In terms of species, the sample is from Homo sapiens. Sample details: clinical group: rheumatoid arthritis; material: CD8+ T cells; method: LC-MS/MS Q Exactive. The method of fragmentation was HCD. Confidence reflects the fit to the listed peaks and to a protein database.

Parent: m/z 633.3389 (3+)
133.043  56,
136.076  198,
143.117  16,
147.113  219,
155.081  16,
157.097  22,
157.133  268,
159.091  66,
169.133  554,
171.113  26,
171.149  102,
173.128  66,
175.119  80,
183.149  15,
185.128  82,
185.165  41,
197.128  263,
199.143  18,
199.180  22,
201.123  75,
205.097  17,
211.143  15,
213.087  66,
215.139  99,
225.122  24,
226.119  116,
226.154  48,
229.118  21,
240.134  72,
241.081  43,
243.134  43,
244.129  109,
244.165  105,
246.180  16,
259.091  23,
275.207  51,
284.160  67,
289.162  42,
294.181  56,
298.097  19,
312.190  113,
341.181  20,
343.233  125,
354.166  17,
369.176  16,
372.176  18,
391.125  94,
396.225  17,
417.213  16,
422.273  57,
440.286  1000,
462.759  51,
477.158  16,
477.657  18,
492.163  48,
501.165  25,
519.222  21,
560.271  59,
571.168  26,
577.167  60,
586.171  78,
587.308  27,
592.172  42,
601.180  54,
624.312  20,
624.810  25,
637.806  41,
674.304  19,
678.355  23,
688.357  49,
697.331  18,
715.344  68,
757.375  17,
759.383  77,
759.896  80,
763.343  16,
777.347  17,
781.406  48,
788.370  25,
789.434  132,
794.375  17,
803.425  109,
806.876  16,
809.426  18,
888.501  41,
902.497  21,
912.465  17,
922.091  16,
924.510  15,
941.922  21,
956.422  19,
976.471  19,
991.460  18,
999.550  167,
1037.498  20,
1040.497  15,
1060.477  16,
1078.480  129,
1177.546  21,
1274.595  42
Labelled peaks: 147.113 -> y1 | 157.133 -> a2 | 185.128 -> b2 | 226.119 -> int. VSG-H2O | 244.129 -> int. VSG | 246.180 -> y2 | 284.160 -> int. PVS | 294.181 -> int. PPV | 341.181 -> int. DKP | 343.233 -> y3 | 391.125 -> int. SGMD | 422.273 -> y4-H2O | 440.286 -> y4 | 560.271 -> int. PVFTD | 678.355 -> y12-H2O++ | 759.383 -> y14++ | 803.425 -> y7 | 902.497 -> y8 | 999.550 -> y9
Best candidate: ALPVSGMDKPVFTDPPVK
Match probability: 99%
Formula: C87H140N20O25S | Calculated mass: 1897.0019 Da | Intensity explained: 40% | Bond coverage: 9 of 17 | Source protein: Peptidyl-prolyl cis-trans isomerase NIMA-interacting 4 (PIN4, Q9Y237) | Position in protein: 100-117 | Precursor neutral mass: 1896.995 Da